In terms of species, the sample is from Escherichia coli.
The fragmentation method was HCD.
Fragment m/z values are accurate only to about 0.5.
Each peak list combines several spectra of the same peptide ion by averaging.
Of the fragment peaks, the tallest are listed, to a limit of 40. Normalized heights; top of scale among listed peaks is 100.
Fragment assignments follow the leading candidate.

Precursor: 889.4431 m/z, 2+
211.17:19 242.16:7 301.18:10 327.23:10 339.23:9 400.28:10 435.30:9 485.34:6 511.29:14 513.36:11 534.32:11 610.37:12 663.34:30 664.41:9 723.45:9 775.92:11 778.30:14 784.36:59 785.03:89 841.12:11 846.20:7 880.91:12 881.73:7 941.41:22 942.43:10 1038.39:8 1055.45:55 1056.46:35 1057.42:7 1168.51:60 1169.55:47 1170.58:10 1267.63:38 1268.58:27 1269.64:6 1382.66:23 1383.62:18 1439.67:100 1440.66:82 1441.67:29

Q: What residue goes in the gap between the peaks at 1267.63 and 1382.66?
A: Spacing 115.03 -> aspartate (D), residue mass 115.03.

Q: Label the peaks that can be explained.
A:
m/z 435.30: y3
m/z 534.32: y4
m/z 663.34: y5
m/z 778.30: y6
m/z 941.41: y7
m/z 1055.45: y8
m/z 1168.51: y9
m/z 1267.63: y10
m/z 1382.66: y11
m/z 1439.67: y12
m/z 784.36: y13(2+)
m/z 841.12: y14(2+)
m/z 211.17: b2
m/z 339.23: b3
m/z 511.29: b5
m/z 610.37: b6
m/z 723.45: b7
m/z 1038.39: y8-17
m/z 664.41: y5 13C
m/z 942.43: y7 13C
m/z 1056.46: y8 13C
m/z 1169.55: y9 13C
m/z 1268.58: y10 13C
m/z 1383.62: y11 13C
m/z 1440.66: y12 13C

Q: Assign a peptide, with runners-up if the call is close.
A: PIKGDVLNYDEVMER
Match confidence: 99%

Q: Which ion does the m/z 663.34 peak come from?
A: The ion at m/z 663.34 is y5, corresponding to the last 5 residues (EVMER), charge 1+.

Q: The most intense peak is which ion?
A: Assignment for m/z 1439.67: y12, i.e. the last 12 residues (GDVLNYDEVMER), charge 1+.